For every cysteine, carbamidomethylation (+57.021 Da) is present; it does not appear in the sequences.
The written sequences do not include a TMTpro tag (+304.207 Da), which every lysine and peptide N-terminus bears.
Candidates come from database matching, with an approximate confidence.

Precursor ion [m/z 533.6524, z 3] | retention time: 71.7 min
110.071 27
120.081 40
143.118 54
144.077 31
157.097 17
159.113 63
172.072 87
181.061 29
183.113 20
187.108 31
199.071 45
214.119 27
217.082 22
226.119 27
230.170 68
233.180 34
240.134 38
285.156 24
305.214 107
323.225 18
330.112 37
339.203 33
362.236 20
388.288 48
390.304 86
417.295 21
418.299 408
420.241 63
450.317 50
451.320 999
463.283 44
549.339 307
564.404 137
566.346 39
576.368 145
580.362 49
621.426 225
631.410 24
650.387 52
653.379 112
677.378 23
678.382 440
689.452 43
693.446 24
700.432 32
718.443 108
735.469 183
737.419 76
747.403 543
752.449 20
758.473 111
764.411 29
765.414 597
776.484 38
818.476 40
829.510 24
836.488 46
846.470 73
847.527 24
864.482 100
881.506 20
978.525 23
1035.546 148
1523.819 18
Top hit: IMESVNGLK [99%]
Modified residues: only the fixed ones
Mass error: -0.3 ppm
Share of listed intensity explained: 77%
Bond coverage: 8 of 8
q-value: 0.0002
Annotation: 144.077 -> int. NG-CO, 159.113 -> int. SV-CO, 172.072 -> int. NG, 187.108 -> int. SV, 199.071 -> int. ES-H2O, 214.119 -> int. VN, 217.082 -> int. ES, 285.156 -> int. NGL, 305.214 -> tag ion, 390.304 -> a1, 418.299 -> b1, 451.320 -> y1, 549.339 -> b2, 564.404 -> y2, 621.426 -> y3, 650.387 -> a3, 678.382 -> b3, 718.443 -> y4-NH3, 735.469 -> y4, 737.419 -> a4, 747.403 -> b4-H2O, 765.414 -> b4, 836.488 -> a5, 846.470 -> b5-H2O, 864.482 -> b5, 978.525 -> b6, 1035.546 -> b7

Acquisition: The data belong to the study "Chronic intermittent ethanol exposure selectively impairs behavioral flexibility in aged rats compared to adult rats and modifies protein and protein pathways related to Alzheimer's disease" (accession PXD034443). Biological source: Rattus norvegicus. Experimental condition: material: hippocampus; time: young adult (8 weeks old at start); tmt mix: ethanol gavage and water gavage rats; fraction: 11. Proteolytic enzyme: trypsin. Measured on Q Exactive HF.